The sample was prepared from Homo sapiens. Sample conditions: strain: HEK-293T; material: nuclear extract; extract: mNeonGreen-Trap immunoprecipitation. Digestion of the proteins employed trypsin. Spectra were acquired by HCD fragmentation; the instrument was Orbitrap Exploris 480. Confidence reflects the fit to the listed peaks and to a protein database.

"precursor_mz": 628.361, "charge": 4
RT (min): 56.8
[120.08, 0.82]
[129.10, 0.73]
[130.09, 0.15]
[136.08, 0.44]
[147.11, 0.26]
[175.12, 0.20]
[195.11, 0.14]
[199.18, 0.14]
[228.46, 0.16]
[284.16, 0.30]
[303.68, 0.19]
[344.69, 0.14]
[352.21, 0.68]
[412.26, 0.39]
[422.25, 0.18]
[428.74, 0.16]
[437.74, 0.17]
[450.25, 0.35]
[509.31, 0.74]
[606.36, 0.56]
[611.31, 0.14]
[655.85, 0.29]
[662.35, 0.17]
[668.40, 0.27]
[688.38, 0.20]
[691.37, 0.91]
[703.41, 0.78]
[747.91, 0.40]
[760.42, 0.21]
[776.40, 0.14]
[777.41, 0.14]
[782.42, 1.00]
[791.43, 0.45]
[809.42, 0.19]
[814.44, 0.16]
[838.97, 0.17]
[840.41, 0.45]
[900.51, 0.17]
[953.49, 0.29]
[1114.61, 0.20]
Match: GALAHPGRPPPTSAALSLLPPPPPAK (90%)
Modifications: none; Theoretical neutral mass: 2509.4169 Da; Intensity explained: 63%; Cleavages seen: 11 of 25; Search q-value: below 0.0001; From protein: Isoform 3 of Protein Wiz (WIZ, O95785-3); Location: 283-308
Ions assigned:
b17-H2O^2+	782.42
b15^2+	691.37
y7	703.41
y5	509.31
y1-H2O	129.10
y7^2+	352.21
y6	606.36
b17^2+	791.43
b16^2+	747.91
y4	412.26
b5	450.25
b14^2+	655.85
y1	147.11
b8	760.42
y6^2+	303.68
a5	422.25
b18-H2O^2+	838.97
y1-NH3	130.09
internal-PP	195.11